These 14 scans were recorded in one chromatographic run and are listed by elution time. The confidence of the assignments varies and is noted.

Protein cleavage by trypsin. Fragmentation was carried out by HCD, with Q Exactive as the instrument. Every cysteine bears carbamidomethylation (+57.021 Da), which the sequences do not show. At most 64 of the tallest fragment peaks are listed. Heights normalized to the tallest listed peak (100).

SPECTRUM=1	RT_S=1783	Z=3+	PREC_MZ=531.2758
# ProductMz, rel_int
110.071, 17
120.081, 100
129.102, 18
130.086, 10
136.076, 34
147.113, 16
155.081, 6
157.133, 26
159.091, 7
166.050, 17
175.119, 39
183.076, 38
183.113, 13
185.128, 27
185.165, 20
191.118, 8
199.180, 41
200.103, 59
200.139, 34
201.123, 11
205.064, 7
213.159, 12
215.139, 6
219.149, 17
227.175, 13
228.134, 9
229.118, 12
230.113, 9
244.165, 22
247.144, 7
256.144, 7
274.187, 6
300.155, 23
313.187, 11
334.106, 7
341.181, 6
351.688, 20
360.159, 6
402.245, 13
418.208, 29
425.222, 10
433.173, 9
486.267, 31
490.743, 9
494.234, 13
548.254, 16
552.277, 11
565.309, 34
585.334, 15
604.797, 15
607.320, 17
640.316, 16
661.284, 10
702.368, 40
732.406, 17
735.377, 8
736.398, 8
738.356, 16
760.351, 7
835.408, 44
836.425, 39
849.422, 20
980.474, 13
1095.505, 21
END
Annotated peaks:
120.081,Imm-F
129.102,y_1-H2O
130.086,y_1-NH3
147.113,y_1
205.064,b_2
228.134,internal VGA
244.165,y_2
334.106,b_3
341.181,y_3-NH3
433.173,b_4
486.267,y_5
585.334,y_6
661.284,b_6
732.406,y_7
760.351,b_7
Candidate sequences:
1) M[+15.9949]GEVVEVVFVGANPK picked at isotope +1 (90%)

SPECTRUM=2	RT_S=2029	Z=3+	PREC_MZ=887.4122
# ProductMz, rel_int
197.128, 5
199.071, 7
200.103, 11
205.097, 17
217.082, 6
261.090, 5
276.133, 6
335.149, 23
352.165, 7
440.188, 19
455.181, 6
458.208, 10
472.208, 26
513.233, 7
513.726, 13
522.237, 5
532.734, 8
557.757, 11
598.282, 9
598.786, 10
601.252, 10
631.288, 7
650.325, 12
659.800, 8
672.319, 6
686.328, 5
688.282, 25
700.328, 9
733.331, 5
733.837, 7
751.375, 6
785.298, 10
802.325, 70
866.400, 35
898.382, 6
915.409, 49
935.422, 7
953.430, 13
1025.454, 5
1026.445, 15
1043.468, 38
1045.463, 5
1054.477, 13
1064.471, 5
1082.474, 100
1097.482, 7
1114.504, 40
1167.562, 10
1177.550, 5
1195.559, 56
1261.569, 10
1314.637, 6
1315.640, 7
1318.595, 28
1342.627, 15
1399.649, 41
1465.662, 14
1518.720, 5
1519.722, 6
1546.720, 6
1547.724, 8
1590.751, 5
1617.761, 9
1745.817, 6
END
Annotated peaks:
199.071,a_2
200.103,internal AQ
205.097,internal FG
217.082,internal TD
276.133,internal GFA
335.149,y_2
352.165,internal FGF
440.188,b_4
455.181,y_3-NH3
458.208,y_7 2+
472.208,y_3
513.233,y_8-H2O 2+
513.726,y_8-NH3 2+
522.237,y_8 2+
532.734,b_10-H2O 2+
557.757,y_9 2+
598.282,b_11 2+
598.786,b_11 2+ 13C
601.252,y_4
631.288,y_10 2+
650.325,b_6
659.800,y_11 2+
688.282,y_5
700.328,b_13 2+
733.331,y_12 2+
733.837,y_12 2+ 13C
751.375,b_7
785.298,y_6-NH3
802.325,y_6
866.400,b_8
898.382,y_7-NH3
915.409,y_7
935.422,b_9-H2O
953.430,b_9
1025.454,y_8-H2O
1026.445,y_8-NH3
1043.468,y_8
1054.477,a_10
1064.471,b_10-H2O
1082.474,b_10
1097.482,y_9-NH3
1114.504,y_9
1167.562,a_11
1177.550,b_11-H2O
1195.559,b_11
1261.569,y_10
1314.637,a_12
1315.640,a_12 13C
1318.595,y_11
1342.627,b_12
1399.649,b_13
1465.662,y_12
1518.720,a_14
1519.722,a_14 13C
1546.720,b_14
1547.724,b_14 13C
1617.761,b_15
1745.817,b_16
Candidate sequences:
1) EN[-17.0265]GRPLTDSEIFGFAQINSEHCR (70%)

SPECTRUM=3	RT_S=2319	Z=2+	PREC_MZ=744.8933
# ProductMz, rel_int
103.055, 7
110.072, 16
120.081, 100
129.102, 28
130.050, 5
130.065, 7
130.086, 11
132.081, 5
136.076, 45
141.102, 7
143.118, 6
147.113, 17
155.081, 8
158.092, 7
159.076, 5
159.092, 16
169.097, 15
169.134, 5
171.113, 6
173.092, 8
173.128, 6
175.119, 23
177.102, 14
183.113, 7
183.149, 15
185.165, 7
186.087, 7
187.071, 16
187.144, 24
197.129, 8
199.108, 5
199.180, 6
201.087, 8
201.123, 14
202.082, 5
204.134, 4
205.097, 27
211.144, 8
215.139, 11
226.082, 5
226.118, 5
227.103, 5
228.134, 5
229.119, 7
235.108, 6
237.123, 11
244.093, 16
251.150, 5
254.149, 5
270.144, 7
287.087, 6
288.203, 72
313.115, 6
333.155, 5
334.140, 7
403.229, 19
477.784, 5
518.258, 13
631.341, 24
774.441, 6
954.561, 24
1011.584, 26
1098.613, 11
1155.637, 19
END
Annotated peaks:
120.081,Imm-F
155.081,internal GP
158.092,y_1-NH3
175.119,y_1
177.102,a_2
183.149,internal PI-CO
186.087,internal GQ
201.123,internal LD-CO
202.082,internal GSG
205.097,b_2
211.144,internal PI
229.119,internal LD
288.203,y_2
333.155,b_3
403.229,y_3
477.784,y_8 2+
518.258,y_4
631.341,y_5
954.561,y_8
1011.584,y_9
1098.613,y_10
1155.637,y_11
Candidate sequences:
1) FGQGSGPILLDDLR picked at isotope +1 (50%)
2) FGQ[+0.9840]GSGPILLDDLR (35%)

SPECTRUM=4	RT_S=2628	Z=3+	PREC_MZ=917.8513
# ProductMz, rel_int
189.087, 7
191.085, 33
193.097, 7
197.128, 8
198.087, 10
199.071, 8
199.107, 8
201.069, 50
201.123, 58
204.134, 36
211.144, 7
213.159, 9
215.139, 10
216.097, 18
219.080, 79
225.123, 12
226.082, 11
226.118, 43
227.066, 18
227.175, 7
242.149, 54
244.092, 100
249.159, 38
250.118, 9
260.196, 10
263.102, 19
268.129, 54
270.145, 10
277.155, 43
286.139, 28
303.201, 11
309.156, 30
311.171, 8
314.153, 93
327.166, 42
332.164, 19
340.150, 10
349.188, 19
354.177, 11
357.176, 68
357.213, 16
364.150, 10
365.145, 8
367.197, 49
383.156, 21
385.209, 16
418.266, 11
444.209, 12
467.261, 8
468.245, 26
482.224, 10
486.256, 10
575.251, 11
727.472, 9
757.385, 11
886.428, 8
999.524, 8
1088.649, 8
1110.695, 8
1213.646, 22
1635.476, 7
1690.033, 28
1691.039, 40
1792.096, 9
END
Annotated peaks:
191.085,a_2
201.069,b_2-H2O
201.123,y_4-NH3 2+
219.080,b_2
260.196,y_2
268.129,internal PST-H2O
286.139,internal PST
309.156,internal TPQ-H2O
314.153,b_3-H2O
327.166,internal TPQ
332.164,b_3
354.177,internal PQQ
357.176,internal IQD
385.209,internal PSTV
418.266,y_4
444.209,internal SIQD
467.261,internal PQQL
486.256,internal PSTVT
575.251,b_5
727.472,y_7
1110.695,y_10
1690.033,y_15
1691.039,y_15 13C
Candidate sequences:
1) MSIQDPSTVTPQQLINIRPIVASIK picked at isotope +2 (85%)

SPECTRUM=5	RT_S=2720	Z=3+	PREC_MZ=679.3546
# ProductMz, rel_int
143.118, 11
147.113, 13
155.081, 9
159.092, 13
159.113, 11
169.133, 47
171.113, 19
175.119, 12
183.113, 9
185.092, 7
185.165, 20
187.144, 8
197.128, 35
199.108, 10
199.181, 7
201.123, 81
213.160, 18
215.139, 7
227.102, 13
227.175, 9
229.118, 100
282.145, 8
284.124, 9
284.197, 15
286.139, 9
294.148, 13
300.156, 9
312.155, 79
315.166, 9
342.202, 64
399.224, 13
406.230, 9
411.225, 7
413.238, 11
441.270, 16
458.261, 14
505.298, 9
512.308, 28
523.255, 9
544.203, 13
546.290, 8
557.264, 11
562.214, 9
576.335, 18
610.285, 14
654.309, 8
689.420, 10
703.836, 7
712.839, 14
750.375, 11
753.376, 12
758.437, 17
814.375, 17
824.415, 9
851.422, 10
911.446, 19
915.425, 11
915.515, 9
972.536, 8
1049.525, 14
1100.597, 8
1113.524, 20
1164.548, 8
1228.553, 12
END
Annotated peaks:
143.118,internal VA-CO
147.113,y_1
169.133,internal VP-CO
171.113,internal VA
185.165,internal LV-CO
197.128,internal VP
199.108,internal PT
199.181,internal LL-CO
201.123,a_2
213.160,internal LV
227.175,internal LL
229.118,b_2
282.145,internal PTT-H2O
284.197,internal LVA
294.148,y_2
300.156,internal PTT
312.155,internal PVD
342.202,b_3
411.225,internal VPVD
441.270,b_4
512.308,b_5
523.255,y_4
546.290,y_5-CH4SO
557.264,y_10 2+
610.285,y_5
703.836,y_13-H2O 2+
712.839,y_13 2+
750.375,y_7-CH4SO
814.375,y_7
851.422,y_8-CH4SO
915.425,y_8
1049.525,y_10-CH4SO
1113.524,y_10
1164.548,y_11-CH4SO
1228.553,y_11
Candidate sequences:
1) DLLVAVPVDPTTGFSTQM[+15.9949]K picked at isotope +1 (99%)

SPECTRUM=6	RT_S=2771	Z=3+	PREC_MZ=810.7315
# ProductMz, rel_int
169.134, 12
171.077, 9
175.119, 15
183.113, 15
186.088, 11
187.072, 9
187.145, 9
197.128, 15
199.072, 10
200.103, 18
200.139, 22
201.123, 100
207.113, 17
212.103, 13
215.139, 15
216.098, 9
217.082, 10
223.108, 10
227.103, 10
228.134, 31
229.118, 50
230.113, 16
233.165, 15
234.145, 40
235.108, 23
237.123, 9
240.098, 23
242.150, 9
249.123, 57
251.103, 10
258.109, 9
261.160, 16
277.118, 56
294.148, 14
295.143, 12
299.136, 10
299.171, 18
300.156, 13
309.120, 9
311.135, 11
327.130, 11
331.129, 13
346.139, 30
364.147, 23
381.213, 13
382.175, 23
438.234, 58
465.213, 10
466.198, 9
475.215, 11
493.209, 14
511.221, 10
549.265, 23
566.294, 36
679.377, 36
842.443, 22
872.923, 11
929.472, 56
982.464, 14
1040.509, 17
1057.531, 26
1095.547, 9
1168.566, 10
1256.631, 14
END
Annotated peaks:
201.123,a_2
229.118,b_2
277.118,y_2-NH3
294.148,y_2
300.156,b_3
872.923,y_15 2+
929.472,y_16 2+
Candidate sequences:
1) DLAN[+0.9840]GTLTESEAQELVDHIVM[+15.9949]K (50%)

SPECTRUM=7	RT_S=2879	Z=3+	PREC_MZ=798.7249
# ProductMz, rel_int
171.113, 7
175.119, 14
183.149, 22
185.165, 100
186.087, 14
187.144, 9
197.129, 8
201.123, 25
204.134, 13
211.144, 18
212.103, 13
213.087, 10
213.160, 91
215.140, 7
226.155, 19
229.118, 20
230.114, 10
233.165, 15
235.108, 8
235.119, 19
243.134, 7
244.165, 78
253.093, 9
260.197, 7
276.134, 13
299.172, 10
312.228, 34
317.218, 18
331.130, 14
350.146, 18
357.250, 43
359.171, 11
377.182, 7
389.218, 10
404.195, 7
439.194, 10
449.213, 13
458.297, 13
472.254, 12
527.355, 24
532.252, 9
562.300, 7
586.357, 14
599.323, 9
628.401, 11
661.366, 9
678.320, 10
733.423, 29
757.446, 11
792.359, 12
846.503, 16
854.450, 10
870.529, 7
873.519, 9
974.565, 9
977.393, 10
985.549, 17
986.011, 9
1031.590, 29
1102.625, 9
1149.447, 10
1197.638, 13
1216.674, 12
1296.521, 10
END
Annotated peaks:
204.134,y_2
317.218,y_3
439.194,b_4
527.355,y_5
628.401,y_6
757.446,y_7
870.529,y_8
977.393,b_8
985.549,y_9
1149.447,b_10
1296.521,b_11
Candidate sequences:
1) ATHEFFDEN[+0.9840]GFIDIETPILGK (90%)

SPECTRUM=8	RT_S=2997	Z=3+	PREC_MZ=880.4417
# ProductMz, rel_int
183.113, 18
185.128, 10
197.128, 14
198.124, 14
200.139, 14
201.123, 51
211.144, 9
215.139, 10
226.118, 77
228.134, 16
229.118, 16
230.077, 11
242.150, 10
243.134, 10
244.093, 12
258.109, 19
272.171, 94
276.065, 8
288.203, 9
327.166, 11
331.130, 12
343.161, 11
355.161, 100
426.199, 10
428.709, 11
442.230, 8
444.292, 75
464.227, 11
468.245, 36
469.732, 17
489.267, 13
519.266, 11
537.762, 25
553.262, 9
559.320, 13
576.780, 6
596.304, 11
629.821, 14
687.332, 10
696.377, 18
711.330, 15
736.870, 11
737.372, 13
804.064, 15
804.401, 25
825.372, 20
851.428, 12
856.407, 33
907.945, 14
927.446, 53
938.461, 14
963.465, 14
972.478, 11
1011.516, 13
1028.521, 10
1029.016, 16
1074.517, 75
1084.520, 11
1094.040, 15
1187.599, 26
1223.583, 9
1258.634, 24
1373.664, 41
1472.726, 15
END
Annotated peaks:
185.128,internal AI
197.128,internal VP
198.124,internal PQ-CO
200.139,internal NL-CO
201.123,a_2
215.139,internal EI-CO
226.118,internal PQ
228.134,internal NL
229.118,b_2
230.077,internal DN
242.150,internal IQ
243.134,internal EI
244.093,internal QD
258.109,internal QE
288.203,y_2
343.161,internal DNL
355.161,internal PQE
428.709,y_7 2+
442.230,internal DNLV
444.292,y_4
464.227,y_8 2+
468.245,internal PQEI
537.762,y_9 2+
559.320,y_5
596.304,internal PQEIQ
629.821,y_11 2+
687.332,y_12 2+
696.377,y_6
711.330,internal PQEIQD
736.870,y_13 2+
737.372,y_13 2+ 13C
804.064,y_21 3+
804.401,y_21 3+ 13C
856.407,y_7
907.945,y_16 2+
927.446,y_8
963.465,y_17-NH3 2+
1028.521,y_18 2+
1029.016,y_18 2+ 13C
1074.517,y_9
1084.520,y_19-NH3 2+
1187.599,y_10
1223.583,b_22-H2O 2+
1258.634,y_11
1373.664,y_12
1472.726,y_13
Candidate sequences:
1) EVPQEIQDNLVDAIFACHDGVLR picked at isotope +1 (95%)

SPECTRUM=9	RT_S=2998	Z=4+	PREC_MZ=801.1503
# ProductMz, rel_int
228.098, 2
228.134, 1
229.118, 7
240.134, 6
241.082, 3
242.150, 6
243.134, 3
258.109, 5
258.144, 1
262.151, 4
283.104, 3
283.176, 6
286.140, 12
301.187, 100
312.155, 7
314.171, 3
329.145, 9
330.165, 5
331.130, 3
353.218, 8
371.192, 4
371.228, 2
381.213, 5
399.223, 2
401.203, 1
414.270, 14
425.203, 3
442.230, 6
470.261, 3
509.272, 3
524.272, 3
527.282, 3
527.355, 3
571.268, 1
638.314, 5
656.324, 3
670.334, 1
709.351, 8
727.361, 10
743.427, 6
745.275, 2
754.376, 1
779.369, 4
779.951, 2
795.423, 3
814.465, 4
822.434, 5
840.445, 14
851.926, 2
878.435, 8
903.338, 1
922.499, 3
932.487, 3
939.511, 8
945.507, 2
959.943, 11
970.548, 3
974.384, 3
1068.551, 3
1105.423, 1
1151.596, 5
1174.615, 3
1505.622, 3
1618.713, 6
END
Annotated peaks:
229.118,internal VE
242.150,internal IQ
243.134,internal EI
258.109,internal QE
258.144,a_3
283.176,y_3-H2O
286.140,b_3
301.187,y_3
312.155,internal VET-H2O
314.171,internal EAL
329.145,internal QEA
330.165,internal VET
371.192,internal IQE
371.228,a_4
381.213,b_4-H2O
399.223,b_4
401.203,internal ETIG
414.270,y_4
442.230,internal IQEA
470.261,internal VIQE
509.272,b_5-H2O
527.282,b_5
527.355,y_5
638.314,b_6-H2O
656.324,b_6
709.351,b_7-H2O
727.361,b_7
743.427,y_7
754.376,y_29 4+
814.465,y_8
822.434,b_8-H2O
840.445,b_8
939.511,b_9
945.507,y_9
959.943,y_19 2+
1068.551,b_10
1151.596,b_11-H2O
1174.615,y_12
Candidate sequences:
1) EGVIQEALVETIGCTGMTHSAAMASEILPGK picked at isotope +1 (75%)
2) DGIIQEALVETIGCTGMTHSAAMASEILPGK picked at isotope +1 (25%)

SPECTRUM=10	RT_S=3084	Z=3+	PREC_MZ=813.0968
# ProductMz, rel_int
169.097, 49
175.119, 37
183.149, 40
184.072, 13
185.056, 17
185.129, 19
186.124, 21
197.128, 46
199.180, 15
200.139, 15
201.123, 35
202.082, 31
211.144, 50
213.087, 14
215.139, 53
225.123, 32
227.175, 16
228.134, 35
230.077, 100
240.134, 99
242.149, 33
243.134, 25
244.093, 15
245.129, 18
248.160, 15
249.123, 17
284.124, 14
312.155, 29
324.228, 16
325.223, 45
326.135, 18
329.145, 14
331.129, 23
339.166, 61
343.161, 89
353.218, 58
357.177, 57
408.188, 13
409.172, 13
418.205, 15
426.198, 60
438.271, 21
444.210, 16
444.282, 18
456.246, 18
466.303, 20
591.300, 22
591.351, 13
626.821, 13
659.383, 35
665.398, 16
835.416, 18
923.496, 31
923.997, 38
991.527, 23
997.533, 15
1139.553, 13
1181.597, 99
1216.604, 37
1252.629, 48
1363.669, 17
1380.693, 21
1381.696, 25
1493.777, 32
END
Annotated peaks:
175.119,y_1
202.082,a_2
230.077,b_2
240.134,internal PAA
326.135,b_3-NH3
343.161,b_3
353.218,internal PAAI
418.205,y_3
426.198,b_4-H2O
444.210,b_4
466.303,internal PAAIL
591.300,y_9 2+
626.821,y_10 2+
659.383,y_5
923.496,y_16 2+
923.997,y_16 2+ 13C
1181.597,y_9
1252.629,y_10
1363.669,y_11-NH3
1380.693,y_11
1381.696,y_11 13C
1493.777,y_12
Candidate sequences:
1) NDLTFPAAILQAPFYDLKQDR picked at isotope +1 (99%)

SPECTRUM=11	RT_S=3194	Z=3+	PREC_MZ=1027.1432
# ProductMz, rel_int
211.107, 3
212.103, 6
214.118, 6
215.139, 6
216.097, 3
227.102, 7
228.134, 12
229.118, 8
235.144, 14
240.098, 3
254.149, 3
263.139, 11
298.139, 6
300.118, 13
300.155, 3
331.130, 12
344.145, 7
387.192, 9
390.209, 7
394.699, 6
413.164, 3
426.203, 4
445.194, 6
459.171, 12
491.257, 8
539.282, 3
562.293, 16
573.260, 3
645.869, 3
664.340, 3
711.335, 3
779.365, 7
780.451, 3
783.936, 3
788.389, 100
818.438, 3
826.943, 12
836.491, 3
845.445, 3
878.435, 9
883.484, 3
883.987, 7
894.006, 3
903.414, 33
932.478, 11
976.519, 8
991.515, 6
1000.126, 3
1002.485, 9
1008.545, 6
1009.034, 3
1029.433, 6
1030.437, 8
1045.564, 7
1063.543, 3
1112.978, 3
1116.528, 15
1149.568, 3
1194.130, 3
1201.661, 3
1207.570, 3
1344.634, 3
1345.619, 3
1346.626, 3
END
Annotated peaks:
214.118,internal NV
215.139,internal TI
216.097,internal SQ
227.102,internal PE
228.134,internal NL
229.118,internal ID
235.144,a_2
263.139,b_2
298.139,internal PEA
344.145,internal IDN[+0.9840]
390.209,y_3
394.699,y_7 2+
413.164,internal DPEA
426.203,b_3
445.194,internal TIDN[+0.9840]
459.171,internal DN[+0.9840]LD
491.257,y_4
562.293,y_5
788.389,y_7
903.414,y_8
1002.485,y_9
1029.433,b_8
1030.437,b_8 13C
1116.528,y_10
1344.634,y_12
Candidate sequences:
1) VYYSCENLFTIDN[+0.9840]LDINVDPEATSQR picked at isotope +2 (75%)
2) VYYSCENLFTIDNLDINVDPEATSQR picked at isotope +3 (10%)
3) VYYSCEN[+0.9840]LFTIDNLDINVDPEATSQR picked at isotope +2 (5%)

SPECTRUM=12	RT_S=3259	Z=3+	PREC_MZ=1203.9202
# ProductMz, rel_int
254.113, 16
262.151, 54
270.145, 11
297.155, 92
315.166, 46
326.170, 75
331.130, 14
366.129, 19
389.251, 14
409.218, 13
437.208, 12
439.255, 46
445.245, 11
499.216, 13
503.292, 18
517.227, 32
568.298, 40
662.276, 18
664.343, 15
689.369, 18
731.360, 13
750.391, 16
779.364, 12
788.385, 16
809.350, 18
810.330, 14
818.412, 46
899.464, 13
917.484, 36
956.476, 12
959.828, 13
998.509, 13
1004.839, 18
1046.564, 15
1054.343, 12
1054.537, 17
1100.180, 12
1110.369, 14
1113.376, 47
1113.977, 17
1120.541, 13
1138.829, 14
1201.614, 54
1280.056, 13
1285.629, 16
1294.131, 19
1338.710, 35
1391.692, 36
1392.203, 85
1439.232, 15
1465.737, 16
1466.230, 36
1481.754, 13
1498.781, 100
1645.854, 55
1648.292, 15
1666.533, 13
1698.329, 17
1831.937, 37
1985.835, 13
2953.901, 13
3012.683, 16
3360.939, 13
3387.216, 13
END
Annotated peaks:
297.155,b_3-H2O
315.166,b_3
326.170,internal PVE
366.129,internal SDY
389.251,y_3
439.255,internal PVEL
445.245,internal VFPT
499.216,b_5-H2O
503.292,y_4
517.227,b_5
568.298,internal PVELE
662.276,b_6-H2O
689.369,y_5
731.360,internal PVELEY
809.350,b_7-H2O
810.330,b_7-NH3
818.412,y_6
899.464,y_7-H2O
917.484,y_7
1054.537,y_8
1201.614,y_9
1391.692,y_23 2+
1392.203,y_23 2+ 13C
1481.754,y_12-NH3
1498.781,y_12
1645.854,y_13
1831.937,y_15
Candidate sequences:
1) NTVSDYFPVELEYGYSVFPTVFHVEWNNKK picked at isotope +1 (90%)

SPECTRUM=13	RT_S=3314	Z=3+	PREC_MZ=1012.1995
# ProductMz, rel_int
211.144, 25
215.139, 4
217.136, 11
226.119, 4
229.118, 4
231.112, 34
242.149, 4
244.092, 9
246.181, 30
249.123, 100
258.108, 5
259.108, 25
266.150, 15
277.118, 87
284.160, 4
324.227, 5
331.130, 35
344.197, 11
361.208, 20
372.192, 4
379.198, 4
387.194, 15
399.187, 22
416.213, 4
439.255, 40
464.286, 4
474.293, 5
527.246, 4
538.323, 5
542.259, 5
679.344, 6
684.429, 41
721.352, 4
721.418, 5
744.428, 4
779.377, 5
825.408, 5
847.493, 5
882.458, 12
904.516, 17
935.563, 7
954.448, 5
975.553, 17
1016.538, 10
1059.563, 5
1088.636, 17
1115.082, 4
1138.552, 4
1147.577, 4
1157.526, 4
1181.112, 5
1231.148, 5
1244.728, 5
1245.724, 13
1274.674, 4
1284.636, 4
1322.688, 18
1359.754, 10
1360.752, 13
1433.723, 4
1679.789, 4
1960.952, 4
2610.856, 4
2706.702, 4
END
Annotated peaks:
211.144,internal IP
229.118,internal ID
242.149,internal LQ
244.092,internal DQ
246.181,y_2
249.123,a_2
258.108,internal QE
259.108,b_2-H2O
266.150,internal PSV-H2O
277.118,b_2
284.160,internal PSV
324.227,internal PLI
361.208,y_3
372.192,b_3-H2O
399.187,internal PSVD
439.255,internal PLID
474.293,y_4
527.246,internal PSVDQ
538.323,internal PLIDV
684.429,y_6
744.428,y_14 2+
847.493,y_7
904.516,y_8
975.553,y_9
1088.636,y_10
1244.728,y_12
1245.724,y_12 13C
1359.754,y_13
1360.752,y_13 13C
Candidate sequences:
1) EFIPSVDQGLQEAMKN[+0.9840]GVLAGYPLIDVK picked at isotope +2 (90%)

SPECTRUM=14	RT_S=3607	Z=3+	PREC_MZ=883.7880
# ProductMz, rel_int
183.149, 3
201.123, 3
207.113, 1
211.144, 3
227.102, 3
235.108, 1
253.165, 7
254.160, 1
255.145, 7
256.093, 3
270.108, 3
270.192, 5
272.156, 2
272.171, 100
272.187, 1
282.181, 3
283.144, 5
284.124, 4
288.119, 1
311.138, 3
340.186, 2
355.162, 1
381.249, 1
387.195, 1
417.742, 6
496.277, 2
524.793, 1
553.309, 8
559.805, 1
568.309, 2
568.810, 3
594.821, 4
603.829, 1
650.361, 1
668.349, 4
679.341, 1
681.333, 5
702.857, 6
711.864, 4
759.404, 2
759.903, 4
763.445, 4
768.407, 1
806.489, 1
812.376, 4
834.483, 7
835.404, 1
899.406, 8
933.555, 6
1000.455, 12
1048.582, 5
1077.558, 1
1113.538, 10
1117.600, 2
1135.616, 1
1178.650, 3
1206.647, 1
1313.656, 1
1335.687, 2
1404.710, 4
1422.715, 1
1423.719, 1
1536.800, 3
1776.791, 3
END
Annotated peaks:
183.149,internal PL-CO
201.123,internal SL
211.144,internal PL
227.102,internal EP
253.165,b_2-NH3
254.160,y_2-H2O
255.145,y_2-NH3
270.108,internal SAE-H2O
270.192,b_2
272.171,y_2
282.181,internal PLA
284.124,internal PGE
288.119,internal SAE
340.186,internal EPL
381.249,internal PLAV
387.195,y_3
417.742,b_8 2+
496.277,internal PLAVD
524.793,b_10 2+
553.309,b_5
568.309,b_11 2+
568.810,b_11 2+ 13C
594.821,b_12-H2O 2+
603.829,b_12 2+
650.361,b_6
668.349,b_13 2+
681.333,y_5
702.857,b_14-H2O 2+
711.864,b_14 2+
759.404,b_15-H2O 2+
759.903,b_15-H2O 2+ 13C
763.445,b_7
768.407,b_15 2+
806.489,a_8
812.376,y_6
834.483,b_8
899.406,y_7
933.555,b_9
1000.455,y_8
1048.582,b_10
1113.538,y_9
1117.600,b_11-H2O
1135.616,b_11
1178.650,a_12
1206.647,b_12
1313.656,y_11
1335.687,b_13
1404.710,b_14-H2O
1422.715,b_14
1423.719,b_14 13C
Candidate sequences:
1) IRPGEPLAVDSAESLITSMFFDPR picked at isotope +1 (99%)